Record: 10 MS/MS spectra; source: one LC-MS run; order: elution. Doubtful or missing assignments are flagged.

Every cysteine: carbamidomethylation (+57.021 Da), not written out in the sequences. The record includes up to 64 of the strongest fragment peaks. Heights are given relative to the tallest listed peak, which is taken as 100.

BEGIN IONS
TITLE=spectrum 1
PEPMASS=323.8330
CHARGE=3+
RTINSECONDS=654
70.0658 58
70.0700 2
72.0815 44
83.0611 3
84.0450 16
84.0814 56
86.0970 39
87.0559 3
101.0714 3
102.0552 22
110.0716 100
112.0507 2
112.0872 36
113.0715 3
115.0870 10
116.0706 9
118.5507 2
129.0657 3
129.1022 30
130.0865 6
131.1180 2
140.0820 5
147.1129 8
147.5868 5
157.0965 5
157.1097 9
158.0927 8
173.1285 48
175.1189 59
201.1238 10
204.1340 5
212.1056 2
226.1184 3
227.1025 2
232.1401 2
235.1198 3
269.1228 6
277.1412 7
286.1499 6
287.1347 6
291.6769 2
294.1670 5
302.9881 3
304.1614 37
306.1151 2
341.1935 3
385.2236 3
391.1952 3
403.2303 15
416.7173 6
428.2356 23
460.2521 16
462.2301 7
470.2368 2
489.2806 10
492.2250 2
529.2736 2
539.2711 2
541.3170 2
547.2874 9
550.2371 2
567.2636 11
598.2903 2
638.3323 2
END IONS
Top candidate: HRESGVER
Probability: 99%
Elemental formula: C38H64N16O14 | Calculated monoisotopic mass: 968.4788 Da | Protein: Intermembrane lipid transfer protein VPS13A (VPS13A, Q96RL7) | Position in protein: 1968-1975 | Precursor neutral mass: 968.477 Da | Order not shown by the fragments: none
Interpreted peaks: 110.0716: immonium H, 175.1189: y1, 72.0815: immonium V, 304.1614: y2, 112.0872: immonium R-NH3, 129.1022: int(GV-CO), 102.0552: immonium E, 84.0450: immonium E-H2O, 460.2521: y4, 403.2303: y3, 567.2636: b5, 547.2874: y5, 157.1097: y1-H2O, 158.0927: y1-NH3, 277.1412: b2-NH3, 287.1347: y2-NH3, 416.7173: y7++, 286.1499: y2-H2O, 294.1670: b2, 157.0965: int(GV), 147.5868: b2++, 385.2236: y3-H2O, 212.1056: b3++, 539.2711: a5, 550.2371: b5-NH3, 529.2736: y5-H2O

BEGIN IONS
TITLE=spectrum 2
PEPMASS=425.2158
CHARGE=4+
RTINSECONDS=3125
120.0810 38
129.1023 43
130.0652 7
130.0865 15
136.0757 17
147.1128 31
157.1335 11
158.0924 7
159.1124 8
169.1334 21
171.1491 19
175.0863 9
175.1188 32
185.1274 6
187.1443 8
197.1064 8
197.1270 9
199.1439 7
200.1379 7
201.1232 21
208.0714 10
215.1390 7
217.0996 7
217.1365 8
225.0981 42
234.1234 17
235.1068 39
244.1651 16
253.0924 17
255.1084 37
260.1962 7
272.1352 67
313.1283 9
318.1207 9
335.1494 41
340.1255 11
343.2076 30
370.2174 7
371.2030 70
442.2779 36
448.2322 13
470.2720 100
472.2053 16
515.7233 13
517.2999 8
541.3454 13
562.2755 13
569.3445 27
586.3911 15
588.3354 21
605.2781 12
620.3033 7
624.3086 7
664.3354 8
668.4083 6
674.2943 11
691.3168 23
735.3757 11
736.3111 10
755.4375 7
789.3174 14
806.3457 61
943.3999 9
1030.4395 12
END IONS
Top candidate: DRVVVVSHDENLCR
Probability: 99%
Elemental formula: C69H116N24O24S | Calculated monoisotopic mass: 1696.8315 Da | Protein: Lysophospholipase D GDPD3 (GDPD3, Q7L5L3) | Position in protein: 79-92 | Precursor neutral mass: 1696.834 Da | Order not shown by the fragments: D1-R2
Interpreted peaks: 470.2720: b4, 371.2030: b3, 272.1352: b2, 806.3457: y6, 225.0981: int(SH), 335.1494: y2, 255.1084: b2-NH3, 442.2779: a4, 175.1188: y1, 343.2076: a3, 569.3445: b5, 691.3168: y5, 171.1491: int(VV-CO), 253.0924: int(HD), 472.2053: y7++, 789.3174: y6-NH3, 541.3454: a5, 562.2755: y4, 448.2322: y3, 515.7233: y8++, 1030.4395: y8, 340.1255: int(SHD), 674.2943: y5-NH3, 318.1207: y2-NH3, 943.3999: y7, 755.4375: b7, 199.1439: int(VV), 158.0924: y1-NH3, 668.4083: b6

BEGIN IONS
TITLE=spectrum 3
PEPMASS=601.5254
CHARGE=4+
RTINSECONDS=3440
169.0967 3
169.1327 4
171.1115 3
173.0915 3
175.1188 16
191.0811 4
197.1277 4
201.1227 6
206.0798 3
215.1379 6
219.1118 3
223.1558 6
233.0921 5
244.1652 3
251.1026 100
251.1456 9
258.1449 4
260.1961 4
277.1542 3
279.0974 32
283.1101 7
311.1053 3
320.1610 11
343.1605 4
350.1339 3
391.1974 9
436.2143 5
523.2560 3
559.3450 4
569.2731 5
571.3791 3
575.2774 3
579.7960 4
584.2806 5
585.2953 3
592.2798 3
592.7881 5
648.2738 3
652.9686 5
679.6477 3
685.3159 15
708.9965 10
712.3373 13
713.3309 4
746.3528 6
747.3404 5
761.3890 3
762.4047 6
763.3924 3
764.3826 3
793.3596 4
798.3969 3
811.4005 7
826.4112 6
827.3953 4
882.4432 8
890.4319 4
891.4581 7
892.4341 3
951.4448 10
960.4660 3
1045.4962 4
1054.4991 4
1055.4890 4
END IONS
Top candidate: DYAPPPRDYTYRDYGHSSSR
Probability: 90%
Elemental formula: C105H147N31O35 | Calculated monoisotopic mass: 2402.0676 Da | Precursor neutral mass: 2402.072 Da | Order not shown by the fragments: D1-Y2, P5-D13, Y14-H16
Interpreted peaks: 251.1026: a2, 279.0974: b2, 175.1188: y1, 685.3159: y17+++, 708.9965: y18+++, 652.9686: y16+++, 584.2806: int(YTYR), 436.2143: y4, 793.3596: y7, 169.0967: int(AP), 350.1339: b3

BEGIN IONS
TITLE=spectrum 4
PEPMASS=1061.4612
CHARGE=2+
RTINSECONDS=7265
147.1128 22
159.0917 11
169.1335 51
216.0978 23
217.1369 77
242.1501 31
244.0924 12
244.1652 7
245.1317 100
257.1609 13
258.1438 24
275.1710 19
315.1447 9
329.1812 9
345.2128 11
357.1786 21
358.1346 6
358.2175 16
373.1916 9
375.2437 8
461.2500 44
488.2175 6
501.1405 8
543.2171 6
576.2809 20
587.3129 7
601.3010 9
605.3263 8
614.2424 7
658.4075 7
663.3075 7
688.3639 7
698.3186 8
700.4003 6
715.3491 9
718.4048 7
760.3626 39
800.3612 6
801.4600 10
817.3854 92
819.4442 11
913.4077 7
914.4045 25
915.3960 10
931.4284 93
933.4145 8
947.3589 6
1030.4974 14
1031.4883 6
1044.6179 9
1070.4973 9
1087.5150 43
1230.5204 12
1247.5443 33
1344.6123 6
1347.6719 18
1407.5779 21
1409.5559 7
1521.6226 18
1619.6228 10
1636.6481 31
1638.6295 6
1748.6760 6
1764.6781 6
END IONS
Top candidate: LMLQDNCCGVNGPSDWQK
Probability: 99%
Elemental formula: C87H136N26O30S3 | Calculated monoisotopic mass: 2120.9078 Da | Protein: Uroplakin-1b (UPK1B, O75841) | Position in protein: 153-170 | Precursor neutral mass: 2120.908 Da | Order not shown by the fragments: L1-M2
Interpreted peaks: 245.1317: b2, 931.4284: y8, 817.3854: y7, 217.1369: a2, 461.2500: y3, 1087.5150: y10, 760.3626: y6, 1247.5443: y11, 242.1501: int(LQ), 1636.6481: y14, 914.4045: y8-NH3, 258.1438: y2-NH3, 216.0978: int(QD-CO), 147.1128: y1, 1407.5779: y12, 357.1786: int(LQD), 576.2809: y4, 275.1710: y2, 1521.6226: y13, 358.2175: b3, 1030.4974: y9, 257.1609: y2-H2O, 244.0924: int(QD), 1230.5204: y11-NH3, 159.0917: immonium W, 1619.6228: y14-NH3, 315.1447: int(WQ), 715.3491: b6, 373.1916: int(MLQ), 1070.4973: y10-NH3, 601.3010: b5, 698.3186: b6-NH3, 663.3075: y5, 913.4077: y8-H2O, 358.1346: int(QDN), 800.3612: y7-NH3, 488.2175: int(MLQD)

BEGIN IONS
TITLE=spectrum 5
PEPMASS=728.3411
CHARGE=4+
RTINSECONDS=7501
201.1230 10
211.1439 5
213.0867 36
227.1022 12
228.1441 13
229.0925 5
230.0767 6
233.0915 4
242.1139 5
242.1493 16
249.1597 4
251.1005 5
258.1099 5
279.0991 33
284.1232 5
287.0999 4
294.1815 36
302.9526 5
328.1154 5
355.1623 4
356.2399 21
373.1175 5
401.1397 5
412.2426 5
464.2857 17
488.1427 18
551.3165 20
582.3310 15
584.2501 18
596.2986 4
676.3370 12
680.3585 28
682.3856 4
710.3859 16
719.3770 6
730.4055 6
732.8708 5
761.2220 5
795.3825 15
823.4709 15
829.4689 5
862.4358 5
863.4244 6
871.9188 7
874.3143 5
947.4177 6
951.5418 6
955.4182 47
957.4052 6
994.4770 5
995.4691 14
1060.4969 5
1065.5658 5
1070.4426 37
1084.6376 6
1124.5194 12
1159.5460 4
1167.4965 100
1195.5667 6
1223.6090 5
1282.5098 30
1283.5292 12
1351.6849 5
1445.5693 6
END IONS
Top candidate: RAKPEGALQNNDGLYDPDCDESGLFK selected as M+1
Probability: 90%
Elemental formula: C123H189N35O45S | Calculated monoisotopic mass: 2908.3298 Da | Protein: Epithelial cell adhesion molecule (EPCAM, P16422) | Position in protein: 81-106 | Precursor neutral mass: 2909.335 Da (M+1 peak) | Order not shown by the fragments: R1-A2, P4-E5, G6-A7, N11-G13, G23-L24, F25-K26
Interpreted peaks: 1167.4965: y10, 955.4182: y8, 1070.4426: y9, 213.0867: int(DP), 294.1815: y2, 1282.5098: y11, 680.3585: y6, 356.2399: b3, 551.3165: y5, 584.2501: y10++, 488.1427: int(DPDC), 464.2857: y4, 710.3859: b7, 242.1493: int(LQ), 582.3310: b5, 795.3825: y7, 823.4709: b8, 228.1441: b2, 227.1022: int(PE), 676.3370: b13++, 871.9188: b16++, 863.4244: b16-NH3++, 951.5418: b9, 230.0767: int(ND), 1445.5693: y12, 373.1175: int(PDC), 284.1232: int(PEG), 229.0925: int(NN), 258.1099: int(EGA), 328.1154: int(DPD), 401.1397: int(NNDG), 1351.6849: b13, 1065.5658: b10, 412.2426: b8++, 732.8708: b14++, 287.0999: int(NDG), 596.2986: int(PEGALQ), 355.1623: int(PEGA)

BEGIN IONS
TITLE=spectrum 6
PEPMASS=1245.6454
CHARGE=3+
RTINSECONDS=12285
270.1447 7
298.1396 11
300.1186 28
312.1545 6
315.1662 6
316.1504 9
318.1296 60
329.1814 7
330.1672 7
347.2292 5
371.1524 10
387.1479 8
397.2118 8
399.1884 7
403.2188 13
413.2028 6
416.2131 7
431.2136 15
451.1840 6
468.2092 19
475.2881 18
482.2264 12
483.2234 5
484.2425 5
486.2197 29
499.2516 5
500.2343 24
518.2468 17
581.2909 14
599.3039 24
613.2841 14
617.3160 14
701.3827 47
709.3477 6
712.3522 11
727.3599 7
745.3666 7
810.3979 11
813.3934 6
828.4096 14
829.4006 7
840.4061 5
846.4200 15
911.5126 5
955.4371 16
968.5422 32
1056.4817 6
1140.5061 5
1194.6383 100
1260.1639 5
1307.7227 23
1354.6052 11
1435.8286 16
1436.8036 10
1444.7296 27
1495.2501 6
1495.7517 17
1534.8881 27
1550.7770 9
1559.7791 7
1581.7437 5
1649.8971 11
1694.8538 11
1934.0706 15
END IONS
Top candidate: TTDLSVQTPSADLEVQDGQVDVKLPEGPLPEGASLK selected as M+1
Probability: 85%
Close rivals: none of these - 15%
Elemental formula: C161H265N41O60 | Calculated monoisotopic mass: 3732.8945 Da | Protein: Protein AHNAK2 (AHNAK2, Q8IVF2) | Position in protein: 720-755 | Precursor neutral mass: 3733.914 Da (M+1 peak) | Order not shown by the fragments: T1-D3, P9-D17, G18-D21, P25-E26, P28-L29, P30-E31, G32-A33, S34-K36
Interpreted peaks: 1194.6383: y12, 318.1296: b3, 701.3827: y7, 968.5422: y10, 300.1186: b3-H2O, 1534.8881: y15, 500.2343: b5-H2O, 599.3039: b6-H2O, 1307.7227: y13, 475.2881: y5, 518.2468: b5, 1435.8286: y14, 1934.0706: y19, 431.2136: b4, 846.4200: b8, 828.4096: b8-H2O, 617.3160: b6, 613.2841: int(PSADLE), 403.2188: a4, 298.1396: int(DLS-H2O), 316.1504: int(DLS), 1550.7770: y30-NH3++, 397.2118: int(LPEG), 330.1672: int(TDL), 745.3666: b7, 416.2131: int(SVQT), 727.3599: b7-H2O, 329.1814: int(VQT), 829.4006: b8-NH3, 315.1662: int(SVQ), 312.1545: int(TDL-H2O), 413.2028: b4-H2O, 911.5126: y9, 347.2292: y3, 484.2425: int(PSADL)

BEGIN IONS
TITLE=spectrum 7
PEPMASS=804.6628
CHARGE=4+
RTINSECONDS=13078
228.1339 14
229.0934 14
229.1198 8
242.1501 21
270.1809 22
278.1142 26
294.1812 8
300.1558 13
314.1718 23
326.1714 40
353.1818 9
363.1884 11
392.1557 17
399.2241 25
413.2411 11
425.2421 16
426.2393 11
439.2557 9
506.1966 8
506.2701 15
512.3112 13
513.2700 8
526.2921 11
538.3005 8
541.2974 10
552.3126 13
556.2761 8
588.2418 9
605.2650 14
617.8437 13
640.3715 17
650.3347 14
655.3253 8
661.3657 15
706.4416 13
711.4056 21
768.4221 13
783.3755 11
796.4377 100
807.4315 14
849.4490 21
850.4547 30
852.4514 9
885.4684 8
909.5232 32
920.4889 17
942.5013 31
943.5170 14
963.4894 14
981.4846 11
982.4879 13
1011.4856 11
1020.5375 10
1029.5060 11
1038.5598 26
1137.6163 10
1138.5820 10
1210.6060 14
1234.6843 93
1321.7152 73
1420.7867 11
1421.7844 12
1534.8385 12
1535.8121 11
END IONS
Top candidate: VVAELQAGTCFINNYNVSPVELPFGGYKK selected as M+1
Probability: 90%
Elemental formula: C147H224N36O43S | Calculated monoisotopic mass: 3213.6169 Da | Protein: 4-trimethylaminobutyraldehyde dehydrogenase (ALDH9A1, P49189) | Position in protein: 434-462 | Precursor neutral mass: 3214.622 Da (M+1 peak) | Order not shown by the fragments: V1-A3, T9-C10, F11-I12, P23-F24, G25-K29
Interpreted peaks: 796.4377: y7, 1234.6843: y11, 1321.7152: y12, 326.1714: int(PVE), 909.5232: y8, 1038.5598: y9, 278.1142: int(NY), 399.2241: b4, 314.1718: int(AEL), 270.1809: b3, 711.4056: b7, 242.1501: int(LQ), 849.4490: y15++, 640.3715: b6, 392.1557: int(NNY), 661.3657: y12++, 229.0934: int(NN), 228.1339: int(IN), 650.3347: int(PFGGYK), 963.4894: y17++, 300.1558: int(VAE), 512.3112: b5, 768.4221: b8, 617.8437: y11++, 552.3126: y5, 982.4879: y26+++, 1534.8385: y14, 1421.7844: y13 13C, 1011.4856: b10-H2O, 413.2411: int(VAEL), 1420.7867: y13, 1029.5060: b10, 1137.6163: y10, 1020.5375: y9-H2O, 439.2557: int(PVEL), 852.4514: b9-NH3, 506.1966: int(NNYN), 229.1198: int(VE)

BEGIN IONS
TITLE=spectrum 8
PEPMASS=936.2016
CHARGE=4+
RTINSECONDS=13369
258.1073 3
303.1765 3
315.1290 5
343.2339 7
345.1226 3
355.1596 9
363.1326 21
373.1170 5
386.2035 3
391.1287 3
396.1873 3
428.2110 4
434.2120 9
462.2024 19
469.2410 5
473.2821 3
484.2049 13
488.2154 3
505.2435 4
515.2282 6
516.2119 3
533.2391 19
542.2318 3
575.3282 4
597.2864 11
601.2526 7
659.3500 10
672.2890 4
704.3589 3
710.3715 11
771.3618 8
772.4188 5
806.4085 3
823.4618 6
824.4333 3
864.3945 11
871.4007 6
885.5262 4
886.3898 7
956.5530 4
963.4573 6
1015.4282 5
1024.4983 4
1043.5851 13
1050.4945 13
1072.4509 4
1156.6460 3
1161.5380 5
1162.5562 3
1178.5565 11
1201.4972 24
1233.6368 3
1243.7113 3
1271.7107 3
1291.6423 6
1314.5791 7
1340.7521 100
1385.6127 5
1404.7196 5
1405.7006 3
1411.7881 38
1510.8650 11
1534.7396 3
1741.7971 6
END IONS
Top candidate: EERGEAVDEGEIAENLPEQEILIQSVCETMVPK
Probability: 99%
Elemental formula: C157H257N41O60S2 | Calculated monoisotopic mass: 3740.7761 Da | Protein: Cytoplasmic dynein 1 heavy chain 1 (DYNC1H1, Q14204) | Position in protein: 2116-2148 | Precursor neutral mass: 3740.777 Da | Order not shown by the fragments: E1-E5, E14-L16, P17-I21, T29-M30, V31-K33
Interpreted peaks: 1201.4972: b11, 1050.4945: y9, 484.2049: int(PEQE), 597.2864: int(PEQEI), 1178.5565: y10, 864.3945: y7, 710.3715: int(PEQEIL), 355.1596: int(PEQ), 771.3618: b7, 343.2339: y3, 1314.5791: b12, 886.3898: b8, 601.2526: b5, 1291.6423: y11, 1741.7971: b16, 871.4007: b16++, 963.4573: y8, 1404.7196: y12, 1015.4282: b9, 373.1170: int(CET-H2O), 1385.6127: b13, 1161.5380: y10-NH3, 315.1290: int(AEN), 1072.4509: b10, 428.2110: int(IAEN), 672.2890: b6, 575.3282: y5, 258.1073: int(GEA), 704.3589: y6, 391.1287: int(CET)

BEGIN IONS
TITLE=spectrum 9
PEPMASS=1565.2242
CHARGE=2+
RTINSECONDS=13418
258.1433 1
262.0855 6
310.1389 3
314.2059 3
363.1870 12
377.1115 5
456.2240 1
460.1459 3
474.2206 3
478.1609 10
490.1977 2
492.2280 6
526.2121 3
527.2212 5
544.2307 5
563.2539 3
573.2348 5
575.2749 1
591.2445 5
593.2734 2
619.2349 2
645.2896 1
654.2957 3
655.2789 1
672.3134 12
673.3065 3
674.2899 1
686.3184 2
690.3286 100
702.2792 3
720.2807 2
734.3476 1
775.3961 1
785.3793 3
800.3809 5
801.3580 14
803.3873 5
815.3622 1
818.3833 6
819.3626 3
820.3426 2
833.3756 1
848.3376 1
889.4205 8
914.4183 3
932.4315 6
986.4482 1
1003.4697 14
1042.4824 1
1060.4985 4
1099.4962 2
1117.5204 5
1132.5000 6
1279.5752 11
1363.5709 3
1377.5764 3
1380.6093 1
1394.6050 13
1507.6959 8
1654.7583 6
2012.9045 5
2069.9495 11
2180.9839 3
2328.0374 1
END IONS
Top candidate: VLTCTDLEQGPNFFLDFENAQPTESEK
Probability: 99%
Elemental formula: C137H205N33O49S | Calculated monoisotopic mass: 3128.4285 Da | Protein: CYFIP-related Rac1 interactor B (CYRIB, Q9NUQ9) | Position in protein: 7-33 | Precursor neutral mass: 3128.434 Da | Order not shown by the fragments: V1-T3, C4-T5, D6-L7, P11-F13, S25-K27
Interpreted peaks: 690.3286: y6, 801.3580: y7-NH3, 1003.4697: y9, 1394.6050: y12, 363.1870: y3, 672.3134: b6-H2O, 1279.5752: y11, 2069.9495: y18, 478.1609: int(TCTD), 889.4205: y8, 1507.6959: y13, 1132.5000: y10, 492.2280: y4, 818.3833: y7, 932.4315: b8, 1654.7583: y14, 262.0855: int(TC), 377.1115: int(CTD), 803.3873: b7, 2012.9045: y17, 800.3809: y7-H2O, 1117.5204: b10, 1060.4985: b9, 819.3626: y14-NH3++, 914.4183: b8-H2O, 673.3065: y6-NH3, 785.3793: b7-H2O, 2180.9839: y19-NH3, 474.2206: y4-H2O, 1377.5764: y12-NH3, 314.2059: b3, 490.1977: int(CTDL), 593.2734: y5, 1099.4962: y19++, 575.2749: b5, 1042.4824: b9-H2O, 775.3961: a7, 734.3476: int(PNFFLD), 456.2240: b4-H2O, 258.1433: y2-H2O, 986.4482: y9-NH3

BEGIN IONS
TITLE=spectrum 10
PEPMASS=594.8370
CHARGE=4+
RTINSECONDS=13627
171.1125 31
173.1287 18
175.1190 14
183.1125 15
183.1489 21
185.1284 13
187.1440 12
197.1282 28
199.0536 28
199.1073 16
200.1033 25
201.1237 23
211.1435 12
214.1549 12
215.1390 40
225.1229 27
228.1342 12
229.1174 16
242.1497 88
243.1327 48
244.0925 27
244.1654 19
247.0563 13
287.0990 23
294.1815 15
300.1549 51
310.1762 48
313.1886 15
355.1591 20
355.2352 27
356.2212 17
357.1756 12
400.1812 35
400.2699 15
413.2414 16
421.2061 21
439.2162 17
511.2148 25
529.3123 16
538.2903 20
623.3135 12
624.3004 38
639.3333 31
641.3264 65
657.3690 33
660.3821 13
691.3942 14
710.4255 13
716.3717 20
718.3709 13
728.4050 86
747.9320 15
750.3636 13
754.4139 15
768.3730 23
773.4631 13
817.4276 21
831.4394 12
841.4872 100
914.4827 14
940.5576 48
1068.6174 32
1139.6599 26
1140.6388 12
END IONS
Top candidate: LQLN[Deamidated]GNLQLELAQVLAQERPK
Probability: 75%
Close rivals: LQLNGN[Deamidated]LQLELAQVLAQERPK - 20%
Protein: Fatty acid synthase (FASN, P49327) | Position in protein: 1188-1208 | Precursor neutral mass: 2375.319 Da
Interpreted peaks, taking the likeliest candidate: 841.4872: y7, 242.1497: b2, 728.4050: y6, 641.3264: b6, 243.1327: int(LE), 940.5576: y8, 215.1390: int(LE-CO), 624.3004: b6-NH3, 400.1812: int(LN[Deamidated]GN), 657.3690: y5, 1068.6174: y9, 225.1229: b2-NH3, 355.2352: b3, 1139.6599: y10, 200.1033: int(AQ), 201.1237: int(LN[Deamidated]-CO), 287.0990: int(N[Deamidated]GN), 244.1654: y2, 356.2212: int(LEL), 229.1174: int(LN[Deamidated]), 529.3123: y4, 747.9320: y13++, 754.4139: b7, 400.2699: y3, 313.1886: int(LAQ), 691.3942: y12++, 185.1284: int(LA), 228.1342: int(NL), 214.1549: a2, 357.1756: int(QLN[Deamidated]), 623.3135: b6-H2O

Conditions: Sample species: Homo sapiens. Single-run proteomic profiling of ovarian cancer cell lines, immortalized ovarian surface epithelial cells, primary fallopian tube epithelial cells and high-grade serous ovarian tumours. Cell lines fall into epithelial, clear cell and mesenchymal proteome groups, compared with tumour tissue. Experimental condition: material: cell line; strain: OVKATE. Digestion of the proteins employed trypsin. Precursor fragmentation: HCD.